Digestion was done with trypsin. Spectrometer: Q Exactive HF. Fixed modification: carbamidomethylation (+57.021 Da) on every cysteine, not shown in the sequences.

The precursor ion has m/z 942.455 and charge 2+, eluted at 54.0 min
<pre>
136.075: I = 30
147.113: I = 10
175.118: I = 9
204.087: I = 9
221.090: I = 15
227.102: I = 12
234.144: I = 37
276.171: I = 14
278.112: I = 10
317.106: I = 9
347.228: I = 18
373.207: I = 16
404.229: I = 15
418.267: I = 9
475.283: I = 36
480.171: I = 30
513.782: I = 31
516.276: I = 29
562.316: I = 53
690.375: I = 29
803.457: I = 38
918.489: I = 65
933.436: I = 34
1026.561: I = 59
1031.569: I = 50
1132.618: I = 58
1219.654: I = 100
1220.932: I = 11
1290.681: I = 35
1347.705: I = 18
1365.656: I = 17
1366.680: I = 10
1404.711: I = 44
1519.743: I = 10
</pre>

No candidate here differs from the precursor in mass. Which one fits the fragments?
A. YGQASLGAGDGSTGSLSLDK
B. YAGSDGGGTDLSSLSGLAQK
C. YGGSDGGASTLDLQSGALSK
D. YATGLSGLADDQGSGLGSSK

Answer C: YGGSDGGASTLDLQSGALSK. Matches (b and y ions) = 2 for A, 3 for B, 19 for C and 2 for D.

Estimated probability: 0.99
Peak labels: 136.075 is immonium Y; 147.113 is y1; 221.090 is b2; 234.144 is y2; 278.112 is b3; 317.106 is internal-GGSD; 347.228 is y3; 373.207 is internal-ASTL; 418.267 is y4; 475.283 is y5; 480.171 is b5; 562.316 is y6; 690.375 is y7; 803.457 is y8; 918.489 is y9; 933.436 is precursor-H2O^2; 1031.569 is y10; 1132.618 is y11; 1219.654 is y12; 1290.681 is y13; 1347.705 is y14; 1404.711 is y15; 1519.743 is y16